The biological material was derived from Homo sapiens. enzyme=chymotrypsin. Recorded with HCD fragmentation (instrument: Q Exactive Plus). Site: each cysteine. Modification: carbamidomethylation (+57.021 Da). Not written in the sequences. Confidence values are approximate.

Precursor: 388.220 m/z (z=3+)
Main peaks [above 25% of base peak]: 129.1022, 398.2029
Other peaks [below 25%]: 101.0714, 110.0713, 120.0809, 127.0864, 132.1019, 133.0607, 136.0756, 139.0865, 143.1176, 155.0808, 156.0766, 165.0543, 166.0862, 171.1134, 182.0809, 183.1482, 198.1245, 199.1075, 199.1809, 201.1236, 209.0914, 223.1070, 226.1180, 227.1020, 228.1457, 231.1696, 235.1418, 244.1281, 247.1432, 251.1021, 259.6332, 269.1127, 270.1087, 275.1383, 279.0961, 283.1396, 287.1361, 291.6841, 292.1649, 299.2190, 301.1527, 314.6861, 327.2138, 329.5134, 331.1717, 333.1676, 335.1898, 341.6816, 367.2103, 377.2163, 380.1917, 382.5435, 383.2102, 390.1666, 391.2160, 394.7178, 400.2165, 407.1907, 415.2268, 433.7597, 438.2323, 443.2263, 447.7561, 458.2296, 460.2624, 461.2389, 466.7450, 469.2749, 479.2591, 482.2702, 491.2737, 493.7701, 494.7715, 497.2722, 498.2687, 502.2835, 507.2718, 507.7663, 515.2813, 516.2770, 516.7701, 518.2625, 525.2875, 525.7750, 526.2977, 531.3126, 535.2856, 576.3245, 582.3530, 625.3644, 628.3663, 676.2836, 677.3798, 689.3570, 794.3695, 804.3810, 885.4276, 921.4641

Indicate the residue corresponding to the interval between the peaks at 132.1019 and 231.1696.
The two peaks differ by 99.0677; this matches valine (V), residue mass 99.0684.

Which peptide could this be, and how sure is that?
1) KDYKPGDKVL | very high, 99%

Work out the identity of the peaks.
398.20: internal KPGD, 628.37: y6, 132.10: y1, 136.08: immonium Y, 382.54: precursor-NH3+++, 497.27: internal PGDKV, 314.69: y6++, 227.10: b2-NH3, 804.38: b7, 458.23: b8-NH3++, 400.22: internal GDKV, 244.13: b2, 226.12: b2-H2O, 407.19: b3, 270.11: internal PGD, 531.31: y5, 466.75: b8++, 535.29: b4, 390.17: b3-NH3, 507.77: b9-NH3++, 460.26: y8++, 518.26: b4-NH3, 231.17: y2, 516.28: b9++, 689.36: b6, 259.63: b4-NH3++, 507.27: b9-H2O++

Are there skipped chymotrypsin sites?
Yes; the enzyme missed 1, after Y3.

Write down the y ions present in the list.
y1, y2, y5, y6 and y8.